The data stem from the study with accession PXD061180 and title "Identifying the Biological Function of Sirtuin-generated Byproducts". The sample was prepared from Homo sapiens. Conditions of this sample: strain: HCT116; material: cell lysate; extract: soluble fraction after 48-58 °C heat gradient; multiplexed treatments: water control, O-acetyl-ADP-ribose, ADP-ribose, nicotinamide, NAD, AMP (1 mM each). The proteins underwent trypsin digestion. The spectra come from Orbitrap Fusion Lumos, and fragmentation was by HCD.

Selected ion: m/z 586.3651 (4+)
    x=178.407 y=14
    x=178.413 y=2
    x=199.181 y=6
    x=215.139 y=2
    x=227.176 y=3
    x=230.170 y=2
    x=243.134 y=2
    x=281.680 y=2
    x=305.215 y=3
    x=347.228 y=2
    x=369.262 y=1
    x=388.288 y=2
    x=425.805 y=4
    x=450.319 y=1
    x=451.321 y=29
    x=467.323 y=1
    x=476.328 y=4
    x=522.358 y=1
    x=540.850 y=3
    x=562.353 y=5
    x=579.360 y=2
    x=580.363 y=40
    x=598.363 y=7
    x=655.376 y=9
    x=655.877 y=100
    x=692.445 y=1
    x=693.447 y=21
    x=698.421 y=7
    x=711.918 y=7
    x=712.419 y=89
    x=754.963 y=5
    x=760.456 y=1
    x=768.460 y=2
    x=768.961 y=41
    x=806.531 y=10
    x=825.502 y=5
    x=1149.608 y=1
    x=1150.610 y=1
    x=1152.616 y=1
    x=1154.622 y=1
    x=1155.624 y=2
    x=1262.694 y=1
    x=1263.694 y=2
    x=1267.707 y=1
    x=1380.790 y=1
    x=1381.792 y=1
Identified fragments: 451.321 is y1, 580.363 is y2, 693.447 is y3, 347.228 is y3++, 806.531 is y4, 369.262 is b1++, 425.805 is b2++, 476.328 is b3++, 540.850 is b4++, 598.363 is b5++, 655.877 is b6++, 712.419 is b7++, 768.961 is b8++, 825.502 is b9++, 562.353 is y2-H2O, 281.680 is y2-H2O++, 467.323 is b3-H2O++, 199.181 is int(LI-CO), 215.139 is int(LT), 227.176 is int(LI), 243.134 is int(LE), 305.215 is whole tag
Possible identities:
#1 (tmtpro)-K(tmtpro)LTEDDLILLEK(tmtpro), very high
Calculated monoisotopic mass: 2341.4290 Da
Explained intensity: 85%
Backbone bonds with an ion: 11 of 11
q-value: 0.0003
Species: Homo sapiens
Precursor neutral mass: 2341.431 Da